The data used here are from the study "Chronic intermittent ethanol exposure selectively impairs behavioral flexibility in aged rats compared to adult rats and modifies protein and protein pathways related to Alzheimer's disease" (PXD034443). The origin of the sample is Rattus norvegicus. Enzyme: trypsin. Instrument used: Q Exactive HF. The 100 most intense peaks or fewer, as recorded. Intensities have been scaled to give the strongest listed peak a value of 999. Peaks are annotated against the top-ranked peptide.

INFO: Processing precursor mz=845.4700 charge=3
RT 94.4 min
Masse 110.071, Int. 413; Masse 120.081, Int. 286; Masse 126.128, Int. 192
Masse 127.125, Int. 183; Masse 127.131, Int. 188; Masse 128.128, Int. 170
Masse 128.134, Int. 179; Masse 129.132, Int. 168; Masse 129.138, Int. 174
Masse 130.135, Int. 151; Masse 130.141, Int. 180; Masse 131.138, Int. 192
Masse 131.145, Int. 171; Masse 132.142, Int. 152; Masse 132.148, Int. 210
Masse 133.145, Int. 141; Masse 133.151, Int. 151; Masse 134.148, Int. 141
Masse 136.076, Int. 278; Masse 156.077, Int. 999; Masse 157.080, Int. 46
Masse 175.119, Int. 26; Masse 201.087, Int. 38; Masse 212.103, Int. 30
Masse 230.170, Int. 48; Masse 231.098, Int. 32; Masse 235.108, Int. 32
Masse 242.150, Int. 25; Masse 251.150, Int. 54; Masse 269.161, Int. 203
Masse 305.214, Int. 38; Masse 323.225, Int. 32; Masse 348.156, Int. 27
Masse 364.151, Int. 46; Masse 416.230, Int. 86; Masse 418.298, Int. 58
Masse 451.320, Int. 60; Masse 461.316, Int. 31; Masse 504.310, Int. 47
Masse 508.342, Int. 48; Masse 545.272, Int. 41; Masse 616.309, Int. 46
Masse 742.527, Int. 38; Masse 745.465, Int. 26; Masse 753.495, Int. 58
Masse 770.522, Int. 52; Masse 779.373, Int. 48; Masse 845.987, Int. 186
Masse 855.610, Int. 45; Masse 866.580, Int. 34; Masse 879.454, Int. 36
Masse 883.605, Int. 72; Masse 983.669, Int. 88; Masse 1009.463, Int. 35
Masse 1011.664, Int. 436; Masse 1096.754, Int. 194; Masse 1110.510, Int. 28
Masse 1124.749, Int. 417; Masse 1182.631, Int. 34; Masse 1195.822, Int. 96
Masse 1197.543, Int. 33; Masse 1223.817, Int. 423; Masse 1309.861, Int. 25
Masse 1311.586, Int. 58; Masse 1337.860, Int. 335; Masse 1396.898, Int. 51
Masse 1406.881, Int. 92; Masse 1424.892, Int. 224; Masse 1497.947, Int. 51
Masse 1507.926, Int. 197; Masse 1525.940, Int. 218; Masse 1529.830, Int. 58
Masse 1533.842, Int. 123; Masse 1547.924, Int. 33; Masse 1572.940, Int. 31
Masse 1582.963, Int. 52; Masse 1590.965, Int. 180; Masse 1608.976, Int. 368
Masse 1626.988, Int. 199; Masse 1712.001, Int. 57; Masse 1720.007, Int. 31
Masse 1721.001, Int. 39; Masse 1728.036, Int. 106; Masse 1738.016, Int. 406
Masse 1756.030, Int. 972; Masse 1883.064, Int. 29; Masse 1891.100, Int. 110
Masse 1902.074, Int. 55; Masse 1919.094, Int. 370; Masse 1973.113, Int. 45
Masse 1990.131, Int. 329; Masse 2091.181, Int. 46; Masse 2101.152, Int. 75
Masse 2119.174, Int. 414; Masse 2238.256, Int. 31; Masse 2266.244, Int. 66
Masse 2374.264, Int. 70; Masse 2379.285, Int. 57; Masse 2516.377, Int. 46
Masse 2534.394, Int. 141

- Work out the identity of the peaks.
  156.077 [y1 +H] | 269.161 [y2 +L] | 416.230 [y3 +F] | 545.272 [y4 +E] | 616.309 [y5 +A] | 779.373 [y6 +Y] | 1009.463 [y8 +TE] | 1110.510 [y9 +T] | 1197.543 [y10 +S] | 1311.586 [y11 +N] | 461.316 [b1 +[TMTpro]-R] | 770.522 [b4 +PLV] | 883.605 [b5 +L] | 1011.664 [b6 +Q] | 1124.749 [b7 +L] | 1223.817 [b8 +V] | 1337.860 [b9 +N] | 1424.892 [b10 +S] | 1525.940 [b11 +T] | 1626.988 [b12 +T] | 1756.030 [b13 +E] | 1919.094 [b14 +Y] | 1990.131 [b15 +A] | 2119.174 [b16 +E] | 2266.244 [b17 +F] | 251.150 [y2-H2O] | 753.495 [b4-NH3] | 866.580 [b5-NH3] | 1406.881 [b10-H2O] | 1507.926 [b11-H2O] | 1608.976 [b12-H2O] | 1738.016 [b13-H2O] | 1902.074 [b14-NH3] | 1973.113 [b15-NH3] | 2101.152 [b16-H2O] | 742.527 [a4] | 855.610 [a5] | 983.669 [a6] | 1096.754 [a7] | 1195.822 [a8] | 1309.861 [a9] | 1396.898 [a10] | 1497.947 [a11] | 1728.036 [a13] | 1891.100 [a14] | 2091.181 [a16] | 2238.256 [a17] | 2534.394 [parent] | 201.087 [int. AE] | 231.098 [int. TE] | 235.108 [int. YA] | 242.150 [int. LQ] | 348.156 [int. AEF] | 364.151 [int. EYA] | 110.071 [H immonium] | 120.081 [F immonium] | 136.076 [Y immonium] | 305.214 [intact tag] | 126.128 [reporter ion] | 127.125 [reporter ion] | 127.131 [reporter ion] | 128.128 [reporter ion] | 128.134 [reporter ion] | 129.132 [reporter ion] | 129.138 [reporter ion] | 130.135 [reporter ion] | 130.141 [reporter ion] | 131.138 [reporter ion] | 131.145 [reporter ion] | 132.142 [reporter ion] | 132.148 [reporter ion] | 133.145 [reporter ion] | 133.151 [reporter ion] | 134.148 [reporter ion] | 157.080 [y1 13C]

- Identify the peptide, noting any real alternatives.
  [TMTpro]-RPLVLQLVNSTTEYAEFLH
Est. probability: 0.99